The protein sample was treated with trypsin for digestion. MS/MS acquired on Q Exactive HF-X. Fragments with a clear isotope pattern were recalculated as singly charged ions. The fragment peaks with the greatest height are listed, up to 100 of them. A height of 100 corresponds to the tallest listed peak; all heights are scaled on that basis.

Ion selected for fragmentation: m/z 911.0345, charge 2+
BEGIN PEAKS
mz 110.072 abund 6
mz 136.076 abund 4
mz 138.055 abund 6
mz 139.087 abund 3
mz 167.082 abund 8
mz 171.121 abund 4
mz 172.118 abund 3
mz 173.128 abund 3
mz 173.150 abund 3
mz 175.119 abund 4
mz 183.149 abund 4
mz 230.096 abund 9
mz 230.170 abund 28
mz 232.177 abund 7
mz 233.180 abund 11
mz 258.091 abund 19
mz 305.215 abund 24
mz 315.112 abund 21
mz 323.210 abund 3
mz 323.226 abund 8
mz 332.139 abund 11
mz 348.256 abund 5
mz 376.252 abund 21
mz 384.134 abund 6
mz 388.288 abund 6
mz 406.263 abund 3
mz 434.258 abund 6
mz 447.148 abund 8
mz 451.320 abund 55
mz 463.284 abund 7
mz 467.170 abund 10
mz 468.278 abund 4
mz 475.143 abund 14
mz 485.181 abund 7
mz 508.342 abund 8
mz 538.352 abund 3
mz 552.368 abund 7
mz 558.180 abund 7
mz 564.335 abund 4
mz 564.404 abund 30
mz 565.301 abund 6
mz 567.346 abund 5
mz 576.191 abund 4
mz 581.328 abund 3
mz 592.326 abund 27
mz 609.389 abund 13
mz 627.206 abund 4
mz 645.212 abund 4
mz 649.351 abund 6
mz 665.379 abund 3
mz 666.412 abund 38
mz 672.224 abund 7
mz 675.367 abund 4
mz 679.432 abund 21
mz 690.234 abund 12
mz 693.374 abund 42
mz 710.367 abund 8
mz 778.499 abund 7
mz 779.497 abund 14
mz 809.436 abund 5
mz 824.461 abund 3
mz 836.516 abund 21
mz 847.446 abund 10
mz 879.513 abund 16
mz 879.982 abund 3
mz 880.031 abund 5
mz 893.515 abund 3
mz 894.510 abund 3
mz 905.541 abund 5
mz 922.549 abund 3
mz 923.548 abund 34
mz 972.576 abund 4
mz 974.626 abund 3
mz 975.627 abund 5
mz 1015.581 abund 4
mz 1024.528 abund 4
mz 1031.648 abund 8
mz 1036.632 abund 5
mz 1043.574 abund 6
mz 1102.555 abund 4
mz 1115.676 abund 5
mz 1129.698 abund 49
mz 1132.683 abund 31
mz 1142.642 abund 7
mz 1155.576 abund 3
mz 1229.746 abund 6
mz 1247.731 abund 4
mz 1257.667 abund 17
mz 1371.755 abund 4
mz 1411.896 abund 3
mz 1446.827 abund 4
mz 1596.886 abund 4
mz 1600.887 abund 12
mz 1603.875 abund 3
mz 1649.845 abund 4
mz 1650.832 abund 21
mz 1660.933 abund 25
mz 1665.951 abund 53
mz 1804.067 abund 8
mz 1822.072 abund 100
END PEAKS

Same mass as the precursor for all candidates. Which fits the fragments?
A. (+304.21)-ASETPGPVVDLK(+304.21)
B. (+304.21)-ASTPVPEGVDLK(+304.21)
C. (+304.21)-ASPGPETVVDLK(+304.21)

The answer is A. Matched b and y ions: 15 for A, 10 for B and 9 for C.

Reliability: 0.99
Marked peaks: cleaved tag (305.215) | a1 (348.256) | b1 (376.252) | y1 (451.320) | b2 (463.284) | a3 (564.335) | y2 (564.404) | int. PGPVVD (565.301) | b3 (592.326) | a4 (665.379) | b4-H2O (675.367) | y3 (679.432) | b4 (693.374) | y4 (778.499) | b6 (847.446) | y6 (974.626) | a8 (1015.581) | y7 (1031.648) | b8 (1043.574) | b9 (1142.642) | y9 (1229.746) | b10 (1257.667)